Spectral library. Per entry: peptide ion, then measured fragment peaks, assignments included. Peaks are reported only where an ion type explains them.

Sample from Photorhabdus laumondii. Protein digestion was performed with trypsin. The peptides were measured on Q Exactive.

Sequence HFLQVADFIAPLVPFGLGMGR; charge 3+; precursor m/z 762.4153
175.1194	29	y1
183.1494	148	internal-PL-CO
211.1443	312	internal-PL
282.1814	63	internal-IAP
285.1343	40	b2
310.2127	96	internal-PLV
348.6952	31	b6²⁺
406.2071	58	b7²⁺
417.7183	102	y8²⁺
420.2023	44	y4
479.7437	60	b8²⁺
526.2778	71	b4
536.2858	71	b9²⁺
571.8025	43	b10²⁺
572.3143	58	b10²⁺ M+1
590.3091	91	y6
625.3484	87	b5
696.3862	55	b6
737.3759	67	y7
811.4104	349	b7
817.4058	40	y8-NH3
834.4297	999	y8
930.4824	43	a8
933.4976	111	y9
958.4770	381	b8
1043.5551	27	a9
1046.5790	46	y10
1071.5649	145	b9
1142.6025	264	b10
1143.6283	628	y11
1214.6731	103	y12
1352.7362	29	b12
1353.7496	29	b12 M+1
Match probability: 99%

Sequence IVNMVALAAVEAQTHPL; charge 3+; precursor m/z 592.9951
143.1182	288	internal-VA-CO
171.1133	201	internal-VA
185.1293	243	internal-AL
185.1652	769	a2
201.1238	276	internal-VE-CO
211.1444	477	y2-H2O
213.1601	351	b2
229.1191	234	internal-VE
229.1549	473	y2
239.1149	234	internal-TH
246.0912	243	internal-NM
327.2030	333	b3
345.1601	337	internal-VNM
366.2141	340	y3
438.2097	282	internal-AQTH
467.2616	253	y4
628.3495	509	b6
666.3580	882	y6
741.4351	275	b7
777.3907	266	y7-H2O
795.4000	999	y7
812.4706	279	b8
883.5115	198	b9
894.4684	419	y8
965.5081	308	y9
1036.5414	217	y10
Match probability: 99%

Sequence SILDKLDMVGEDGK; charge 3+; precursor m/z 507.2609
129.1025	292	y1-H2O
130.0866	27	y1-NH3
147.1129	59	y1
173.1286	999	a2
201.1235	173	b2
204.1344	151	y2
244.1294	66	internal-DK
319.1616	104	y3
357.2137	61	internal-LDK
470.2979	59	internal-ILDK
505.2255	251	y5
546.2745	107	y10²⁺
603.7877	87	y11²⁺
604.2922	138	y6
660.3297	177	y12²⁺
735.3343	72	y7
785.4415	52	b7
850.3623	178	y8
963.4453	144	y9
Match probability: 99%

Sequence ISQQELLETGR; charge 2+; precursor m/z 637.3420
101.0716	734	Q immonium
173.1288	232	a2
175.1193	88	y1
183.1131	77	b2-H2O
201.1238	196	b2
216.0983	327	internal-SQ
232.1408	174	y2
240.0983	197	internal-QE-H2O
257.1250	144	internal-QQ
258.1081	85	internal-QE
311.1715	213	b3-H2O
329.1826	70	b3
333.1886	501	y3
344.1564	140	internal-SQQ
457.2408	89	b4
462.2314	737	y4
464.2505	122	y8-H2O²⁺
473.2003	120	internal-SQQE
528.2786	692	y9-H2O²⁺
568.2723	84	b5-H2O
575.3156	865	y5
586.2837	127	b5
688.3995	806	y6
799.4312	75	y7-H2O
817.4423	897	y7
927.4869	92	y8-H2O
928.4777	221	y8-NH3
945.5011	999	y8
1056.5364	185	y9-NH3
1073.5614	215	y9
1142.5823	72	y10-H2O
1143.5741	100	y10-NH3
1160.5923	475	y10
Match probability: 99%